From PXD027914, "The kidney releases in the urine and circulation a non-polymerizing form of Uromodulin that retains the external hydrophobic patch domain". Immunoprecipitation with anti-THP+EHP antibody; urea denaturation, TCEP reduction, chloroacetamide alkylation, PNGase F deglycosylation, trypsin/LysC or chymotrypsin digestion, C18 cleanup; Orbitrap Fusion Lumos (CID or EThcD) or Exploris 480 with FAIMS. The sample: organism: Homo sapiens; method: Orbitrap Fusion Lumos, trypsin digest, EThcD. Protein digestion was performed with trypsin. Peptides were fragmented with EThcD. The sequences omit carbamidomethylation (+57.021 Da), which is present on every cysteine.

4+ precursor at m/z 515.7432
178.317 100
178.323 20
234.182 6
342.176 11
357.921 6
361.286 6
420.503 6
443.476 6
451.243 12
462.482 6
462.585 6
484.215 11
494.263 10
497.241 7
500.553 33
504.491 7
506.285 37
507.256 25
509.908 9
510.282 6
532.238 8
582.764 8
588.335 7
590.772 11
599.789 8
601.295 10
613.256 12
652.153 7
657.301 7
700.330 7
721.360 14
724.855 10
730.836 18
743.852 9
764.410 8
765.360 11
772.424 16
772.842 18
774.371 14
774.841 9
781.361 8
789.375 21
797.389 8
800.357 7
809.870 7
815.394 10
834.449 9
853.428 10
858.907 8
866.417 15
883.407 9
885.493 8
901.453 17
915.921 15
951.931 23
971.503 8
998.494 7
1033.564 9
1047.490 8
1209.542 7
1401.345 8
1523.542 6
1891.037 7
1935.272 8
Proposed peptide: VDDHEKGVTAEDFTGFHR
Match confidence: confident
Not ruled out: n/a
Monoisotopic mass: 2058.9395 Da | Error: +2.0 ppm | Matched intensity: 25% | Cleavages seen: 11 of 17 | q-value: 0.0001 | Neutral mass: 2058.944 Da | Residues the ladder does not order: V1-H4, K6-V8, A10-E11
Identified fragments:
c4: 484.22
z9^2+: 532.24
z10^2+: 582.76
y10^2+: 590.77
c11^2+: 599.79
z5: 601.30
c5: 613.26
c12^2+: 657.30
z13^2+: 724.86
c13^2+: 730.84
b14^2+: 772.84
z14^2+: 789.38
y14^2+: 797.39
c15^2+: 809.87
c16^2+: 883.41
c17^2+: 951.93
c9: 998.49